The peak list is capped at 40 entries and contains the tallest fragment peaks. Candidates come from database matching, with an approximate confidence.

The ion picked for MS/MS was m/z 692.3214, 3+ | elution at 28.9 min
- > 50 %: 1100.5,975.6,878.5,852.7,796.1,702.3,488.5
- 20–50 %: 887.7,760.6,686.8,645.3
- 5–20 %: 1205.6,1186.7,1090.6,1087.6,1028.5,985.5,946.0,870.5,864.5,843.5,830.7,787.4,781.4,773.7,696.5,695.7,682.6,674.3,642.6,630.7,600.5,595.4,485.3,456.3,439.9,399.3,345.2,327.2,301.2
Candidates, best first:
1. (cam)-RGDVC(cam)GPADDPPSVAETFK, moderate
2. RGD(cam)VC(cam)GPADDPPSVAETFK, very weak
Same sequence; the site is what is uncertain.
Annotation, assuming the first: 595.4 [y5], 781.4 [y7], 878.5 [y8], 439.9 [y8^2], 975.6 [y9], 488.5 [y9^2], 1090.6 [y10], 1205.6 [y11], 796.1 [y15^2], 485.3 [b4], 645.3 [b5], 702.3 [b6], 870.5 [b8], 985.5 [b9], 1100.5 [b10], 682.6 [b13-H2O^2], 674.3 [a6]

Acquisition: Conditions of this sample: run type: fraction series; organism: Candidatus Nanohaloarchaeum antarcticus with Halorubrum lacusprofundi (enrichment co-culture); material: cells (whole cell protein extract); extract: SDS-PAGE gel slice, in-gel trypsin digest; fraction: gel slice 52-95 kDa. The proteins underwent trypsin digestion. For these measurements the instrument was Orbitrap Fusion Lumos. Fragments were measured at unit resolution, so match them within 0.5 m/z.